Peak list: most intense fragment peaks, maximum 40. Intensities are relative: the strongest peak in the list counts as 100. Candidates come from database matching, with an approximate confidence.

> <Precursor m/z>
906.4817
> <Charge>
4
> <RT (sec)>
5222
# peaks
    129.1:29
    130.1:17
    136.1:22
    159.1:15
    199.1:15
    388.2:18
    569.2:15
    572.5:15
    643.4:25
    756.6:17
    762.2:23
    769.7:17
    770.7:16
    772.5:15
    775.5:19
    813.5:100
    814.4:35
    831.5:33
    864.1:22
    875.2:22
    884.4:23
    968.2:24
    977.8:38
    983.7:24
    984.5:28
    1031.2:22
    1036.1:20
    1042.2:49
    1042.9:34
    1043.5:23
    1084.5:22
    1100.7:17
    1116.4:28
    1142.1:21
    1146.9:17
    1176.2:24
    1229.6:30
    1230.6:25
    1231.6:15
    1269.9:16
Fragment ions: 159.1 y3(2+) +AVK, 388.2 y4 +A, 572.5 y6 +LA, 643.4 y7 +A, 756.6 y8 +L, 813.5 y9 +G, 1084.5 y12 +TGI, 831.5 b7, 1116.4 b10 +DGI, 1229.6 b11 +L, 977.8 b18(2+), 1042.2 b19(2+) +E, 129.1 y1-18, 983.7 y11 or y30(3+), 814.4 y9 13C, 1230.6 b11 13C
Sequence: MVEDAERDGILKPGDTIIEPTSGNTGIGLALAAAVK, strong
Elemental formula: C156H264N42O54S
Precursor error: +1.5 ppm
Cleavages seen: 12 of 35
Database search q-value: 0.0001

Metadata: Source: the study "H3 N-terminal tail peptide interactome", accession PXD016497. Organism(s): Xenopus laevis. Sample details: material: egg extract; extract: biotinylated H3.3 N-terminal tail peptide pull-down, streptavidin beads. The proteins were cleaved with trypsin. Run on Orbitrap Fusion, fragmented with HCD. Low-resolution MS/MS; allow 0.5 m/z on fragment masses.